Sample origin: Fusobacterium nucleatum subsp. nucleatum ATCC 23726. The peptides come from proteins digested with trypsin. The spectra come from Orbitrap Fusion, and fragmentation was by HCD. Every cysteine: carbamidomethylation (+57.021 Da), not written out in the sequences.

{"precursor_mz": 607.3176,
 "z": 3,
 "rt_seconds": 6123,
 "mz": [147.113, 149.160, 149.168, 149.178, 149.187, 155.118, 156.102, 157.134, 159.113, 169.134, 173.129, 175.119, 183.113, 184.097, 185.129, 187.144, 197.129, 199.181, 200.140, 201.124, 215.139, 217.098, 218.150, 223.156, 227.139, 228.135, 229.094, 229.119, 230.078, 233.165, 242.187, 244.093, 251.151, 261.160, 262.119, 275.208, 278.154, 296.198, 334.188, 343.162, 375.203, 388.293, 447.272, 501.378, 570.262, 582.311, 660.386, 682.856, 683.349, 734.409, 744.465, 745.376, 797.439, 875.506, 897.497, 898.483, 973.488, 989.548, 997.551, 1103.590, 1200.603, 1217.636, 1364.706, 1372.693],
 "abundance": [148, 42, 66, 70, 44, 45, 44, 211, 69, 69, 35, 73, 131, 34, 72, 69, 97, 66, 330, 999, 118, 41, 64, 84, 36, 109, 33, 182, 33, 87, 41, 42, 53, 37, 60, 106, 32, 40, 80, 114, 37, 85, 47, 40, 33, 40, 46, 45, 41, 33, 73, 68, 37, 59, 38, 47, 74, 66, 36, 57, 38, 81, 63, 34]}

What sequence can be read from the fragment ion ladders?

Precursor neutral mass is 1818.931 Da (m/z 607.3176, charge state 3+).

y series, C-terminal residue first, counted from water plus a proton (19.018):
y1 147.113: +128.095 = K
y2 275.208: +128.095 = K
y3 388.293: +113.085 = L/I
y4 501.378: +113.085 = L/I
y6 744.465: +243.087 = a gap consistent with D + Q, or E + N, or G + W
y7 875.506: +131.041 = M
y8 989.548: +114.042 = N
y9 1103.590: +114.042 = N
y10 1217.636: +114.046 = N
y11 1364.706: +147.070 = F
Between the last y ion and the whole peptide (MH+): 455.23 = a gap that this step does not resolve

b series, read from the N-terminus, starting from a proton (1.007):
b2 229.119: +228.112 = a gap consistent with D + L/I, or E + V, or M + P
b3 343.162: +114.043 = N

Between the cleavages of b 343.162 and y 1364.706, by the precursor mass: 113.08 = L/I

Partial sequence: [228.112]NLFNNNM[243.087]LLKK. Each L may be isoleucine.

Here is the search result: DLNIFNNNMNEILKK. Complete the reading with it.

228.112 Da is DL, whose residues add up to 228.111.
243.087 Da is NE, whose residues add up to 243.086.
The peptide's calculated mass is 1818.930 Da.

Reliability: very high, 99%
Peak identities: a2 at 201.124, int. LN-CO at 200.140, b2 at 229.119, y1 at 147.113, b3 at 343.162, int. LN at 228.135, y2 at 275.208, int. IF-CO at 233.165, y3 at 388.293, y10 at 1217.636, y6 at 744.465, y8 at 989.548, y11 at 1364.706, int. FN at 262.119, y7 at 875.506, y9 at 1103.590, y11++ at 682.856, int. NE at 244.093, int. LK at 242.187, y4 at 501.378, y10-NH3 at 1200.603, int. IF at 261.160, int. NIF at 375.203, int. NN at 229.094